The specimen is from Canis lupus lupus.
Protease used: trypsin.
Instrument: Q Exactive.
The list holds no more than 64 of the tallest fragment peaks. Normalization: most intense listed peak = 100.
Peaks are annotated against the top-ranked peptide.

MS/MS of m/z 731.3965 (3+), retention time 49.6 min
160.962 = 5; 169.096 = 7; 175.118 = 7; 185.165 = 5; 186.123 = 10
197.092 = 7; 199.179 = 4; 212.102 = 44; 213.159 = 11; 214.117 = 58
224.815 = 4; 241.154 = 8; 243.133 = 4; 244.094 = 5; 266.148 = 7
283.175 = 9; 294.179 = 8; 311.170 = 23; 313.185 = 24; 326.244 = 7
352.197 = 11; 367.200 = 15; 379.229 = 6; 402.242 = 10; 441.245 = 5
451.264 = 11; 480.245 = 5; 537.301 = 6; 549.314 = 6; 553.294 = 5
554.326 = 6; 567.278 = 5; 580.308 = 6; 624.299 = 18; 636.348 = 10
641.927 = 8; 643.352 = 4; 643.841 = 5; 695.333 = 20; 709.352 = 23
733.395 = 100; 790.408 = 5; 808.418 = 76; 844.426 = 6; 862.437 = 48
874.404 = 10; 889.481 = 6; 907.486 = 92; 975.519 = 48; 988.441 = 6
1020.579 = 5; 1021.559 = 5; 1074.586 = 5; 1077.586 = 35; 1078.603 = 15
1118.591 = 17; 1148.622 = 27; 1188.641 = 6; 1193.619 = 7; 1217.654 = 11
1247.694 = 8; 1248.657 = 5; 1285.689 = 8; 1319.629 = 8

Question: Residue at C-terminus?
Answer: Arginine, symbol R.

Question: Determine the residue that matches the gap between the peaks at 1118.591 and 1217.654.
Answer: The step is 99.063; valine (V) has residue mass 99.068 and matches it.

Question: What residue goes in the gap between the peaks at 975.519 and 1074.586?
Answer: Gap of 99.067 observed, consistent with residue mass 99.068 for valine (V).

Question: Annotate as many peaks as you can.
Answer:
  175.118 y1 +R
  402.242 y4 +GLG
  549.314 y5 +F
  636.348 y6 +S
  733.395 y7 +P
  367.200 y7(2+)
  862.437 y8 +E
  975.519 y9 +I
  1074.586 y10 +V
  1188.641 y11 +N
  1285.689 y12 +P
  643.352 y12(2+)
  352.197 b3 +TLH
  451.264 b4 +V
  580.308 b5 +E
  709.352 b6 +E
  808.418 b7 +V
  907.486 b8 +V
  1118.591 b10 +PN
  1217.654 b11 +V
  844.426 y8-18
  790.408 b7-18
  889.481 b8-18
  185.165 VI-28 internal
  186.123 NV-28 internal
  212.102 PN internal
  213.159 VI internal
  214.117 NV internal
  243.133 IE internal
  311.170 VPN internal
  553.294 PNVIE internal

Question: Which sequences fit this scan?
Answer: TLHVEEVVPNVIEPSFGLGR
Estimated confidence: very strong, 99%

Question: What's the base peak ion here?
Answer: Peak m/z 733.395 -> y7: the last 7 residues (PSFGLGR), charge 1+.